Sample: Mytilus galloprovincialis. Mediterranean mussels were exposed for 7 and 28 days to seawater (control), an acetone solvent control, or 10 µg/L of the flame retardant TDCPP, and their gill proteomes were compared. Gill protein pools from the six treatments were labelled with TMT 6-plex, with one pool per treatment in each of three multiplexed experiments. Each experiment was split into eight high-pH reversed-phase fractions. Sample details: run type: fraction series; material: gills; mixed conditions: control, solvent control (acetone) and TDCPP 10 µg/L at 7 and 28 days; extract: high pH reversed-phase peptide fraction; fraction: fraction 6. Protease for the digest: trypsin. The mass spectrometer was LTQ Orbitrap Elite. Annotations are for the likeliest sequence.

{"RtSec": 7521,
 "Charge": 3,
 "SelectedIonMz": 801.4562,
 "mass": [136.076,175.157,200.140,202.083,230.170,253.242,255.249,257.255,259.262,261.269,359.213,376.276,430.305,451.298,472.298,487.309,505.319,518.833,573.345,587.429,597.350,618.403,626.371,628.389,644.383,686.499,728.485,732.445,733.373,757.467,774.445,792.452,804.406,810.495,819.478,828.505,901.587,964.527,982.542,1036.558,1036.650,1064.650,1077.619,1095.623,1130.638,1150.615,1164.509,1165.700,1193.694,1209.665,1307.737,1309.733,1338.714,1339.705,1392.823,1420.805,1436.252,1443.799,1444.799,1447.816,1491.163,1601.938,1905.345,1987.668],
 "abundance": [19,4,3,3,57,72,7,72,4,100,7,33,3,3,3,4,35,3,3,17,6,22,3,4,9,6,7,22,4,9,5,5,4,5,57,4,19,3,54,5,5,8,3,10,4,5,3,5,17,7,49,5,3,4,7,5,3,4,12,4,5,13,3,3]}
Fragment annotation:
136.076  imm. Y
202.083  int. SN
230.170  intact tag
376.276  y(1)
451.298  b(4)++
487.309  y(2)-H2O
505.319  y(2)
587.429  b(1)
597.350  b(6)++
618.403  y(3)
686.499  b(2)
732.445  y(4)
792.452  b(9)++
819.478  y(5)
901.587  b(4)
964.527  y(6)-H2O
982.542  y(6)
1036.650  a(5)
1064.650  b(5)
1077.619  y(7)-H2O
1095.623  y(7)
1165.700  a(6)
1193.694  b(6)
1209.665  y(8)
1307.737  b(7)
1338.714  y(9)
Best candidate: (+229.16)-K(+229.16)VTNYENLYSNLEK(+229.16), probability 99%
Mods: a TMT 6/10/11-plex tag on the N-terminus, a TMT 6/10/11-plex tag on K1 and a TMT 6/10/11-plex tag on K14; Formula: C100[13C]12H179N22[15N]3O32; Calculated mass: 2401.3462 Da; Mass error: +0.3 ppm; Share of listed intensity explained: 53%; Bond coverage: 12 of 13; From protein: Shootin-1 (MGAL_10B072167, A0A8B6HQX5); Residues: 320-333; Protein's organism: Mytilus galloprovincialis; Neutral mass: 2401.347 Da; Residues the ladder does not order: T3-N4